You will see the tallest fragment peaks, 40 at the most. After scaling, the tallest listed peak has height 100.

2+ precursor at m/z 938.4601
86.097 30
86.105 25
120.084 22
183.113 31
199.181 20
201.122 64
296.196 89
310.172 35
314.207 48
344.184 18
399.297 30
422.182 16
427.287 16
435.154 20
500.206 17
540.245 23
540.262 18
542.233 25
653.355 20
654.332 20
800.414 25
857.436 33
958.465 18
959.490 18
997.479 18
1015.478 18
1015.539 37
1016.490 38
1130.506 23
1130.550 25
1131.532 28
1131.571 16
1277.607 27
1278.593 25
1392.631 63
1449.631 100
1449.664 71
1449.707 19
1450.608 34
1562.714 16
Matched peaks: -
Peptide call: not identified

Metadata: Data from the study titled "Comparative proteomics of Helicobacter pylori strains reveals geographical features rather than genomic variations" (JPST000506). The sample: organism: Helicobacter pylori. Protease: trypsin.